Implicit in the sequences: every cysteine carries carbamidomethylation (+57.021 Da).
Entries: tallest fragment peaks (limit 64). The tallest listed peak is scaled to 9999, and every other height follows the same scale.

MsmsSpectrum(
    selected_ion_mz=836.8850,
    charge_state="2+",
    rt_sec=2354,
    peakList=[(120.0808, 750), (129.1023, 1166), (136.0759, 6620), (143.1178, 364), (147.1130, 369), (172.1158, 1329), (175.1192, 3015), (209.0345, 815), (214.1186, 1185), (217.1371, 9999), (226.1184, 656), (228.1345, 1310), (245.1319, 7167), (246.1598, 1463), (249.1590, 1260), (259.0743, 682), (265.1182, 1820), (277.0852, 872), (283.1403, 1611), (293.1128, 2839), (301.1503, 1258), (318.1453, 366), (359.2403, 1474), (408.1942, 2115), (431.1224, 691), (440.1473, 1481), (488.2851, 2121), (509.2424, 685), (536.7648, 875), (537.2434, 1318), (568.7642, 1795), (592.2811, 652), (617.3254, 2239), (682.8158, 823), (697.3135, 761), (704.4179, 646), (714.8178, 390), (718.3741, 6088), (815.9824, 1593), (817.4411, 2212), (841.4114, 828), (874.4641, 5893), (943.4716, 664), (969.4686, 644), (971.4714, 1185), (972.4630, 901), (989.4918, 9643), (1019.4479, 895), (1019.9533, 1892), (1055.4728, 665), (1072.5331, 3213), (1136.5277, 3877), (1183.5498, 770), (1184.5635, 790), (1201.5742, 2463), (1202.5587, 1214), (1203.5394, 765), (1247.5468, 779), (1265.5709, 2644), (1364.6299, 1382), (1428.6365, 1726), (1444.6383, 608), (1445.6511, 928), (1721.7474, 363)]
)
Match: MLYEM[Oxidation]DGVTEELAR (99%)
Mods: oxidation on M5 | Theoretical neutral mass: 1671.7484 Da | Intensity explained: 75% | Bond coverage: 12 of 13 | Measured neutral mass: 1671.755 Da | Order not shown by the fragments: M1-L2
Annotation: a2 (217.1371), y9 (989.4918), b2 (245.1319), Y immonium (136.0759), y6 (718.3741), y8 (874.4641), y10 (1136.5277), y10-CH4SO (1072.5331), y1 (175.1192), int(YE) (293.1128), y11 (1265.5709), y11-CH4SO (1201.5742), y5 (617.3254), y7 (817.4411), y4 (488.2851), b3 (408.1942), int(YE-CO) (265.1182), y10²⁺ (568.7642), y12 (1428.6365), int(YEM[Oxidation]) (440.1473), y3 (359.2403), y2 (246.1598), y12-CH4SO (1364.6299), b4 (537.2434), y9-H2O (971.4714), y9-NH3 (972.4630), y10-CH4SO²⁺ (536.7648), int(EM[Oxidation]) (277.0852), a4 (509.2424), int(EM[Oxidation]-H2O) (259.0743), y12²⁺ (714.8178)

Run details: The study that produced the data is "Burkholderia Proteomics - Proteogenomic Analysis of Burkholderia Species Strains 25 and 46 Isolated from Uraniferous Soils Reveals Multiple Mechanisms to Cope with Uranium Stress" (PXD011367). Sample from Burkholderia sp. H5.7(2011). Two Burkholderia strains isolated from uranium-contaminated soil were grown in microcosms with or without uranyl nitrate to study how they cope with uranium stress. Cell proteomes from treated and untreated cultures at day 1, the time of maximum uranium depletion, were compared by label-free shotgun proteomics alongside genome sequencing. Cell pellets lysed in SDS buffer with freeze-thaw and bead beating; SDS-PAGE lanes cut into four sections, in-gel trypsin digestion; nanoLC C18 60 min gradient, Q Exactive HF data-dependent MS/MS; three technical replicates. Sample details: strain: SRS-46; genome: SAMN08567954; material: cells; treatment: untreated (no uranium); dose: 0 µM uranium; time: 1 day; medium: 4 M medium with 0.04% yeast extract. Proteins were subjected to digestion with trypsin.